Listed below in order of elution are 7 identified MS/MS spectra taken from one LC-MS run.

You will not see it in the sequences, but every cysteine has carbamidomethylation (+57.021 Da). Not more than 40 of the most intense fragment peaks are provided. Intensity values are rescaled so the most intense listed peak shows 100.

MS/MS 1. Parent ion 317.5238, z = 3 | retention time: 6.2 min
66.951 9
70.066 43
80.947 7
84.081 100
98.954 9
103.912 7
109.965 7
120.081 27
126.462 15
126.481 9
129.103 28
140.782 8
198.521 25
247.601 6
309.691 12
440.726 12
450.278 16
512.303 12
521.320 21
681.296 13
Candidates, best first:
1. KFGPAFRK [90%]
Intensity explained: 64% | Measured neutral mass: 949.550 Da | Stretches of unproven order: K1-G3, F6-K8
Peak labels:
ion	m/z
Imm-P	70.07
Imm-K-NH3	84.08
Imm-F	120.08
y1-H2O	129.10
y5²⁺	309.69
y3	450.28
y4	521.32

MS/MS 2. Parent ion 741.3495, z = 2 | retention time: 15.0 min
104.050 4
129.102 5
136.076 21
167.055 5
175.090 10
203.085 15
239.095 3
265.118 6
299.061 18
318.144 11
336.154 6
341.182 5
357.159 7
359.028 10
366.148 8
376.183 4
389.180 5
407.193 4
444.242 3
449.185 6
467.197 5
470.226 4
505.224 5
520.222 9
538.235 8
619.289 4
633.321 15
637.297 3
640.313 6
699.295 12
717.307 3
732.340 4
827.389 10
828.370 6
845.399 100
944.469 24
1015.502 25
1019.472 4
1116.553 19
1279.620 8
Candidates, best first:
1. MAYTAVPDKENDK [99%]
Intensity explained: 86% | Measured neutral mass: 1480.684 Da | Stretches of unproven order: M1-A2, P7-D8, N11-K13
Peak labels:
ion	m/z
y1-H2O	129.10
Imm-Y	136.08
a2	175.09
b2	203.09
int(YT)	265.12
int(AYT-H2O)	318.14
int(AYT)	336.15
int(PDK)	341.18
b3	366.15
y3	376.18
int(AYTA)	407.19
b4-H2O	449.19
b4	467.20
int(PDKE)	470.23
y4	505.22
b5-H2O	520.22
b5	538.24
b6-H2O	619.29
y5	633.32
b6	637.30
y11²⁺	640.31
int(PDKEND)	699.30
precursor-H2O²⁺	732.34
y7-H2O	827.39
y7-NH3	828.37
y7	845.40
y8	944.47
y9	1015.50
y10	1116.55
y11	1279.62

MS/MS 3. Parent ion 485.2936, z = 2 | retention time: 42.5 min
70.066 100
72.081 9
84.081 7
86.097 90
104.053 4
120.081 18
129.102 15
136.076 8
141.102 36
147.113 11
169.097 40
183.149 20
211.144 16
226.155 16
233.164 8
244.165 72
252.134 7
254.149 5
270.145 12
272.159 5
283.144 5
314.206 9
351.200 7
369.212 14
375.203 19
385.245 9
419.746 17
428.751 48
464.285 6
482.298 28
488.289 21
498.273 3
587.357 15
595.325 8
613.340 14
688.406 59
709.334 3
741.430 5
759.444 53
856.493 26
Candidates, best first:
1. IPATVIMPK [99%]
Intensity explained: 93% | Measured neutral mass: 968.573 Da | Stretches of unproven order: none
Peak labels:
ion	m/z
Imm-P	70.07
Imm-V	72.08
Imm-K-NH3	84.08
Imm-L/I	86.10
Imm-M	104.05
y1-H2O	129.10
int(PA-CO)	141.10
y1	147.11
int(PA)	169.10
a2	183.15
b2	211.14
y2-H2O	226.16
y2	244.17
int(PAT-H2O)	252.13
int(ATV-H2O)	254.15
int(PAT)	270.15
int(ATV)	272.16
int(TVI)	314.21
int(PATV)	369.21
y3	375.20
int(ATVI)	385.25
y8-H2O²⁺	419.75
y8²⁺	428.75
b5-H2O	464.29
b5	482.30
y4	488.29
y5	587.36
int(PATVIM)	613.34
y6	688.41
y7-H2O	741.43
y7	759.44
y8	856.49

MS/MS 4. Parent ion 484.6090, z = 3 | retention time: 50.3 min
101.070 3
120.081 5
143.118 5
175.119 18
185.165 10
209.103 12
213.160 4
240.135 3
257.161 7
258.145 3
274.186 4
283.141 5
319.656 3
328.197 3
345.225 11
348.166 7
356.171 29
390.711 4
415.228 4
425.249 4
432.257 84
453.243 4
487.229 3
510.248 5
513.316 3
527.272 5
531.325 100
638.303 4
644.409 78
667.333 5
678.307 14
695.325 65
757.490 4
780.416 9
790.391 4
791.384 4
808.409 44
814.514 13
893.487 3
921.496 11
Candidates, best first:
1. AHFPGQGLLVSAVR [99%]
Intensity explained: 94% | Measured neutral mass: 1450.805 Da | Stretches of unproven order: A1-H2, P4-G5
Peak labels:
ion	m/z
Imm-Q	101.07
Imm-F	120.08
y1	175.12
int(LV-CO)	185.17
b2	209.10
int(LV)	213.16
int(VSA-H2O)	240.14
y2-NH3	257.16
int(VSA)	258.15
y2	274.19
int(PGQ)	283.14
b6²⁺	319.66
y3-NH3	328.20
y3	345.23
b7²⁺	348.17
b3	356.17
y4-NH3	415.23
y4	432.26
int(PGQGL)	453.24
b5	510.25
y5-H2O	513.32
y5	531.33
b6	638.30
y6	644.41
a7	667.33
b7	695.33
y7	757.49
a8	780.42
b8-H2O	790.39
b8-NH3	791.38
b8	808.41
y8	814.51
b9	921.50

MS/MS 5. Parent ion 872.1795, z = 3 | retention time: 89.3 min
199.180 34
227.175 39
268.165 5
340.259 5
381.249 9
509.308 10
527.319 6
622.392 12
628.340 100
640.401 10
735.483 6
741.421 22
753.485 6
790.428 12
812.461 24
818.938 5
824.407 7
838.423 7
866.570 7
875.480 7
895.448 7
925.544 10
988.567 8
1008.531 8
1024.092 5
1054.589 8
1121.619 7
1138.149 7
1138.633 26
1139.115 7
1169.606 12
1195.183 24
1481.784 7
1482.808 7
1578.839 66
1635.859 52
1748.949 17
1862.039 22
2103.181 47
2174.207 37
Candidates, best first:
1. LLLTAGALLLGPPSKDELALPATSPR [99%]
Intensity explained: 78% | Measured neutral mass: 2613.517 Da | Stretches of unproven order: G6-A7, P13-K15, P21-R26
Peak labels:
ion	m/z
a2	199.18
b2	227.18
int(LGP)	268.17
b3	340.26
int(LLGP)	381.25
b7-H2O	622.39
y6	628.34
b7	640.40
b8-H2O	735.48
y7	741.42
b8	753.49
y8	812.46
b9	866.57
y9	925.54
y10	1054.59
y11	1169.61
y14	1481.78
y15	1578.84
y16	1635.86
y17	1748.95
y18	1862.04
y21	2103.18
y22	2174.21

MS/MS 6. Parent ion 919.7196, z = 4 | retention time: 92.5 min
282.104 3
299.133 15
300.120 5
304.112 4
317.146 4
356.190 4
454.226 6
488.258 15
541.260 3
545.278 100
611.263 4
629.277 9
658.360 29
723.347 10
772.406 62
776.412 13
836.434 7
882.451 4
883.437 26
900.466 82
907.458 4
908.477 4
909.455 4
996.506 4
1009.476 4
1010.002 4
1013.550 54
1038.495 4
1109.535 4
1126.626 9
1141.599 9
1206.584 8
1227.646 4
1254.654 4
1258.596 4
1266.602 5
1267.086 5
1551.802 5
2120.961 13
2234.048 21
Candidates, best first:
1. SESPDLQGTINNAM[Oxidation]EHLGPLISQTLIQNIGGNAAR [90%]
Intensity explained: 83% | Measured neutral mass: 3674.849 Da | Stretches of unproven order: S1-S3, P4-L6, Q7-L20, S22-T24, G31-R35
Peak labels:
ion	m/z
int(SQT-H2O)	299.13
int(SPD)	300.12
b3	304.11
int(SQT)	317.15
int(IQN)	356.19
int(PDLQ)	454.23
y5	488.26
y6	545.28
b6-H2O	611.26
b6	629.28
y7	658.36
y8	772.41
y9-NH3	883.44
y9	900.47
y10-NH3	996.51
y10	1013.55
y11	1126.63
b24-H2O²⁺	1266.60
b24-NH3²⁺	1267.09
b20	2120.96
b21	2234.05

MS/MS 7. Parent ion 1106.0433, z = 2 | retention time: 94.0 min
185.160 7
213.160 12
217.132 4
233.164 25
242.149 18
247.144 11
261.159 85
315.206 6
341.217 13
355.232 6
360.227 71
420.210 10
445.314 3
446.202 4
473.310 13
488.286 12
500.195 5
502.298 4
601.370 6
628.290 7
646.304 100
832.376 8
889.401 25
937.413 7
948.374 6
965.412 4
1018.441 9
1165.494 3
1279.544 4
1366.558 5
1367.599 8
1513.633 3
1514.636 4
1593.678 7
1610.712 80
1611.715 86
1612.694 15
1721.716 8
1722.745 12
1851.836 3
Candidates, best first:
1. IFVLQPFSNFEGWPEGSEK [99%]
Intensity explained: 88% | Measured neutral mass: 2210.072 Da | Stretches of unproven order: I1-F2, F7-S8, P14-E15, G16-K19
Peak labels:
ion	m/z
int(VL)	213.16
a2	233.16
int(LQ)	242.15
int(FV)	247.14
b2	261.16
int(VLQ)	341.22
b3	360.23
y4	420.21
a4	445.31
int(PFSN)	446.20
b4	473.31
int(FVLQ)	488.29
int(PEGSE)	500.20
b5	601.37
y6-H2O	628.29
y6	646.30
y7	832.38
y8	889.40
y9	1018.44
y10	1165.49
y11	1279.54
y13	1513.63
y13 isotope	1514.64
y14-NH3	1593.68
y14	1610.71
y14 isotope	1611.72
y15-NH3	1721.72
y16	1851.84

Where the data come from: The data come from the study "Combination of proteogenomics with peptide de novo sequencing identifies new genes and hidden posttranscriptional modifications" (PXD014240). This one is from Sordaria macrospora. Experimental condition: strain: R19027 (wild type); genotype: wild type; genome: PRJNA391581; material: mycelium; time: 7 days; medium: BMM liquid medium; method: trypsin digestion, pH 8. Digestion was done with trypsin.